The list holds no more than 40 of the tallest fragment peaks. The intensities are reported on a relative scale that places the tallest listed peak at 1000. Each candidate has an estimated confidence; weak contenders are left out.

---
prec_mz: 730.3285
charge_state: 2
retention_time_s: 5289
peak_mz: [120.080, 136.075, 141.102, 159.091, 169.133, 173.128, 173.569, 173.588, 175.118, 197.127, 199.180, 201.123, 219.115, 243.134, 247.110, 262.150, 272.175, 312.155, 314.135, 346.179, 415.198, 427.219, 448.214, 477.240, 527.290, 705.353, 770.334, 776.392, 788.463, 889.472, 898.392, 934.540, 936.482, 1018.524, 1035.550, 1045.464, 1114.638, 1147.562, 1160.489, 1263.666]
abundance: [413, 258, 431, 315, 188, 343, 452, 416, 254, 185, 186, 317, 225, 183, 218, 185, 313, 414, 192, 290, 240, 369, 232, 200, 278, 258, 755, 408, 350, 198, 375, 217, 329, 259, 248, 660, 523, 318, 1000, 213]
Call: LWDFQGFEC(+45.99)IR
P(correct): 99%
Could also be: n/a
PTMs: methylthio (MMTS) blocking on C9; Precursor mass error: +0.0 ppm; Bond coverage: 5 of 10; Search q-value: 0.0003; Protein: Platelet-activating factor acetylhydrolase IB subunit beta (Pafah1b1, P63005); Location: 176-186; Organism: Mus musculus
Marked peaks:
y1+ 175.118
y6+ 770.334
y7+ 898.392
y8+ 1045.464
y9+ 1160.489
b3+ 415.198
a2+ 272.175
Imm-F 120.080
Imm-W 159.091

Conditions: Sample from Mus musculus. The study compares the lacrimal gland proteome of a mouse model of Sjögren's disease and aqueous-deficient dry eye with wild-type control mice. Lacrimal glands from 38-week-old male NOD-derived NOR/LtJ mice and age- and sex-matched BALB/c controls were analysed by label-free quantitative proteomics. Conditions of this sample: material: lacrimal gland; strain: NOR/LtJ (NOD-derived); health: Sjögren's disease model (dry eye); time: 38 weeks of age; extract: urea lysate, S-Trap tryptic digest. The digest was prepared with trypsin. Acquisition: HCD on Orbitrap Fusion ETD.